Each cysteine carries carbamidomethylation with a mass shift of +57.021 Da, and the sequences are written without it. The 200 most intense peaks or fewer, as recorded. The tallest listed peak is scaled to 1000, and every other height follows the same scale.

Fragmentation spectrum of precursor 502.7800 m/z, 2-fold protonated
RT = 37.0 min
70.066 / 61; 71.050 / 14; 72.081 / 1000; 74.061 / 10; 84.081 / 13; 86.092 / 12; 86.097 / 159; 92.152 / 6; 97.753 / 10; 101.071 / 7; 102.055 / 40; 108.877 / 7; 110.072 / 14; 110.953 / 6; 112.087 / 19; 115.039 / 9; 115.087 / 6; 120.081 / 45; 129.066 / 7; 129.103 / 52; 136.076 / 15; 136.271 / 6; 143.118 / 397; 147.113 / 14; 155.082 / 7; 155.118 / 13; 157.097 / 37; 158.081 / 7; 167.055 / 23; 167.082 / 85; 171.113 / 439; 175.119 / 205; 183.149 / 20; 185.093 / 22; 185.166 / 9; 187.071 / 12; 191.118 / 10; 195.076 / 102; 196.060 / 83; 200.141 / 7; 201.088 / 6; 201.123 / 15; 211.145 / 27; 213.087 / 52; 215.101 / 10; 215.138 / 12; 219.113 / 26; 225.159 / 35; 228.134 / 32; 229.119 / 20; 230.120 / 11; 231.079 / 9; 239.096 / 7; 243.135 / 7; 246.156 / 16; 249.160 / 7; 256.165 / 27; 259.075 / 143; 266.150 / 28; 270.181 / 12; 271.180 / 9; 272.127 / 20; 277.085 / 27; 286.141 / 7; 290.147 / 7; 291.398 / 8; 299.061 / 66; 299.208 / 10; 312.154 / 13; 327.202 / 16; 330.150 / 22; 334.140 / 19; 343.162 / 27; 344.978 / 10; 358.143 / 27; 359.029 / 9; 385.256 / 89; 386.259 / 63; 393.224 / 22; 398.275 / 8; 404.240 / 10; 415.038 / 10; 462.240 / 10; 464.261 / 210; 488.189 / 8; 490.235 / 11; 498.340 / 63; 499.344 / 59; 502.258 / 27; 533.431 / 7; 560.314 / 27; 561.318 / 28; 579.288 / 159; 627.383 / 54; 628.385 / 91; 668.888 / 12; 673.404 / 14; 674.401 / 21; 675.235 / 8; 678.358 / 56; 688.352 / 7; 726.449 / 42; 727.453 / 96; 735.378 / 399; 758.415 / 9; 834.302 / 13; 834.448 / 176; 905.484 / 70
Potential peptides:
* VAVGVDAFAR, probability 99%
Monoisotopic mass: 1003.5451 Da
Mass error: +0.4 ppm
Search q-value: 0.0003
From protein: Matrix remodeling-associated protein 8 (MXRA8, A0A8P0NKC9)
Location: 244-253
Precursor neutral mass: 1003.545 Da
Order not shown by the fragments: none
Marked peaks: V immonium at 72.081, R-NH3 immonium at 112.087, F immonium at 120.081, internal-VG-CO at 129.103, a2+ at 143.118, internal-VG at 157.097, b2+ at 171.113, y1+ at 175.119, internal-DA at 187.071, internal-AF-CO at 191.118, internal-VD at 215.101, internal-AF at 219.113, internal-AVG at 228.134, y2+ at 246.156, internal-VGV at 256.165, b3+ at 270.181, internal-VDA at 286.141, y5++ at 290.147, a4+ at 299.208, b4+ at 327.202, internal-DAF at 334.140, internal-GVDA at 343.162, y3+ at 393.224, y4+ at 464.261, y5+ at 579.288, y6+ at 678.358, y7+ at 735.378, y8+ at 834.448, y9+ at 905.484

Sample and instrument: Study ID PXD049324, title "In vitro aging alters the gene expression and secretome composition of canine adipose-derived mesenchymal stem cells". This one is from Canis lupus familiaris. Conditions of this sample: strain: adipose-derived mesenchymal stem cells; material: secretome (conditioned culture medium); health: healthy donor; medium: serum-free DMEM low glucose, 48 h; extract: TCA/deoxycholate protein precipitation, trypsin digest. Digest: trypsin. The instrument in this experiment was Q Exactive Plus.